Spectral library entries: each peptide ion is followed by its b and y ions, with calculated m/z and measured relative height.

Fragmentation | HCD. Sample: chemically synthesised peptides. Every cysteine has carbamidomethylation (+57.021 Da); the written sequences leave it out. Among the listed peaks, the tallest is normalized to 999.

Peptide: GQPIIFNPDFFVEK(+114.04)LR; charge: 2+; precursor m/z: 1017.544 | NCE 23
MZ 175.119 INT 40 "y1", MZ 186.087 INT 60 "b2",
MZ 283.140 INT 30 "b3", MZ 288.203 INT 10 "y2",
MZ 396.224 INT 150 "b4", MZ 509.308 INT 230 "b5",
MZ 530.341 INT 30 "y3", MZ 632.838 INT 10 "y9²⁺",
MZ 656.377 INT 160 "b6", MZ 659.383 INT 50 "y4",
MZ 689.859 INT 10 "y10²⁺", MZ 758.452 INT 20 "y5",
MZ 770.420 INT 220 "b7", MZ 819.936 INT 50 "y12²⁺",
MZ 905.520 INT 40 "y6", MZ 925.004 INT 999 "y14²⁺",
MZ 982.499 INT 20 "b9", MZ 1052.589 INT 40 "y7",
MZ 1129.568 INT 20 "b10", MZ 1167.616 INT 20 "y8",
MZ 1264.668 INT 500 "y9", MZ 1378.711 INT 220 "y10",
MZ 1525.780 INT 250 "y11", MZ 1638.864 INT 90 "y12"

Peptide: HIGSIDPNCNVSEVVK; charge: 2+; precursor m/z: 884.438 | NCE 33
MZ 147.113 INT 339 "y1", MZ 246.181 INT 339 "y2",
MZ 251.150 INT 999 "b2", MZ 308.172 INT 102 "b3",
MZ 345.250 INT 68 "y3", MZ 395.204 INT 119 "b4",
MZ 474.292 INT 51 "y4", MZ 497.724 INT 68 "b9²⁺",
MZ 508.288 INT 119 "b5", MZ 554.746 INT 68 "b10²⁺",
MZ 561.324 INT 203 "y5", MZ 573.285 INT 85 "y10²⁺",
MZ 604.280 INT 372 "b11²⁺", MZ 623.315 INT 847 "b6",
MZ 630.798 INT 51 "y11²⁺", MZ 647.796 INT 85 "b12²⁺",
MZ 660.393 INT 51 "y6", MZ 712.317 INT 68 "b13²⁺",
MZ 761.851 INT 51 "b14²⁺", MZ 774.436 INT 102 "y7",
MZ 811.386 INT 51 "b15²⁺", MZ 815.909 INT 68 "y15²⁺",
MZ 834.410 INT 68 "b8", MZ 934.466 INT 51 "y8",
MZ 994.441 INT 85 "b9", MZ 1048.509 INT 34 "y9",
MZ 1108.484 INT 169 "b10", MZ 1145.562 INT 999 "y10",
MZ 1207.552 INT 119 "b11", MZ 1260.589 INT 220 "y11",
MZ 1294.584 INT 51 "b12", MZ 1373.673 INT 51 "y12",
MZ 1423.627 INT 152 "b13", MZ 1460.705 INT 68 "y13",
MZ 1517.726 INT 542 "y14", MZ 1522.695 INT 169 "b14",
MZ 1621.764 INT 68 "b15", MZ 1630.811 INT 85 "y15"

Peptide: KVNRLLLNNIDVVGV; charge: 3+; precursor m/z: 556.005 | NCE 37
MZ 118.086 INT 440 "y1", MZ 175.108 INT 859 "y2",
MZ 228.171 INT 20 "b2", MZ 274.176 INT 80 "y3",
MZ 362.745 INT 30 "b6²⁺", MZ 419.287 INT 40 "b7²⁺",
MZ 476.309 INT 140 "b8²⁺", MZ 498.315 INT 50 "b4",
MZ 533.330 INT 579 "b9²⁺", MZ 589.872 INT 120 "b10²⁺",
MZ 611.399 INT 80 "b5", MZ 647.385 INT 999 "b11²⁺",
MZ 696.920 INT 60 "b12²⁺", MZ 724.483 INT 140 "b6",
MZ 837.567 INT 120 "b7", MZ 951.610 INT 70 "b8",
MZ 1065.653 INT 90 "b9", MZ 1293.764 INT 140 "b11",
MZ 1392.832 INT 20 "b12"

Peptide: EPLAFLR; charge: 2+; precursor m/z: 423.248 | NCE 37
MZ 175.119 INT 639 "y1", MZ 227.103 INT 10 "b2",
MZ 288.203 INT 360 "y2", MZ 358.726 INT 10 "y6²⁺",
MZ 435.271 INT 649 "y3", MZ 506.309 INT 999 "y4",
MZ 619.393 INT 639 "y5", MZ 716.445 INT 20 "y6"

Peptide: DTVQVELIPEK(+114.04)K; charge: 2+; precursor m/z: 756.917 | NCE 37
MZ 147.113 INT 20 "y1", MZ 217.082 INT 150 "b2",
MZ 316.150 INT 80 "b3", MZ 389.251 INT 410 "y2",
MZ 444.209 INT 90 "b4", MZ 518.293 INT 60 "y3",
MZ 543.277 INT 40 "b5", MZ 615.346 INT 999 "y4",
MZ 672.320 INT 20 "b6", MZ 728.430 INT 90 "y5",
MZ 841.514 INT 30 "y6", MZ 970.557 INT 50 "y7",
MZ 1069.625 INT 30 "y8"

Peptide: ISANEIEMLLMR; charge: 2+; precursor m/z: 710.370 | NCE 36
MZ 175.119 INT 200 "y1", MZ 201.123 INT 180 "b2",
MZ 306.159 INT 100 "y2", MZ 386.203 INT 50 "b4",
MZ 419.243 INT 180 "y3", MZ 515.246 INT 80 "b5",
MZ 532.328 INT 170 "y4", MZ 663.368 INT 440 "y5",
MZ 792.411 INT 999 "y6", MZ 905.495 INT 789 "y7",
MZ 1034.537 INT 330 "y8", MZ 1148.580 INT 340 "y9",
MZ 1219.617 INT 320 "y10", MZ 1306.649 INT 330 "y11"

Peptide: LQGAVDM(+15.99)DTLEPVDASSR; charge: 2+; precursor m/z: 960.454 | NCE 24
MZ 242.150 INT 166 "b2", MZ 262.151 INT 42 "y2",
MZ 299.171 INT 42 "b3", MZ 349.183 INT 83 "y3",
MZ 370.208 INT 83 "b4", MZ 420.220 INT 208 "y4",
MZ 469.277 INT 83 "b5", MZ 535.247 INT 125 "y5",
MZ 584.304 INT 83 "b6", MZ 731.368 INT 999 "y7",
MZ 839.883 INT 125 "y16²⁺", MZ 846.366 INT 83 "b8",
MZ 860.411 INT 333 "y8", MZ 903.912 INT 42 "y17²⁺",
MZ 973.495 INT 125 "y9", MZ 1060.498 INT 83 "b10",
MZ 1074.543 INT 125 "y10", MZ 1189.541 INT 375 "b11",
MZ 1336.605 INT 83 "y12", MZ 1451.632 INT 250 "y13",
MZ 1550.700 INT 83 "y14", MZ 1678.759 INT 83 "y16"

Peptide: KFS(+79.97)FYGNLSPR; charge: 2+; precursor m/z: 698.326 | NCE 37
MZ 175.119 INT 180 "y1", MZ 272.172 INT 230 "y2",
MZ 276.171 INT 609 "b2", MZ 359.204 INT 180 "y3",
MZ 472.288 INT 100 "y4", MZ 586.331 INT 110 "y5",
MZ 643.352 INT 629 "y6", MZ 806.416 INT 689 "y7",
MZ 953.484 INT 999 "y8", MZ 1120.482 INT 40 "y9"

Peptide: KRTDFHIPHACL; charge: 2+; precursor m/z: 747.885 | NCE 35
MZ 132.102 INT 10 "y1", MZ 285.203 INT 30 "b2",
MZ 292.133 INT 100 "y2", MZ 363.170 INT 70 "y3",
MZ 393.206 INT 180 "b6²⁺", MZ 449.748 INT 200 "b7²⁺",
MZ 498.275 INT 60 "b8²⁺", MZ 500.229 INT 240 "y4",
MZ 501.278 INT 290 "b4", MZ 566.804 INT 230 "b9²⁺",
MZ 597.281 INT 859 "y5", MZ 602.323 INT 140 "b10²⁺",
MZ 648.346 INT 80 "b5", MZ 682.338 INT 60 "b11²⁺",
MZ 710.365 INT 50 "y6", MZ 785.405 INT 569 "b6",
MZ 898.489 INT 999 "b7", MZ 994.493 INT 30 "y8",
MZ 995.542 INT 40 "b8", MZ 1132.601 INT 30 "b9"

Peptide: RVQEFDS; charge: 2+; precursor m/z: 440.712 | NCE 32
MZ 106.050 INT 420 "y1", MZ 221.077 INT 140 "y2",
MZ 256.177 INT 130 "b2", MZ 384.235 INT 290 "b3",
MZ 513.278 INT 999 "b4", MZ 660.346 INT 220 "b5",
MZ 775.373 INT 440 "b6"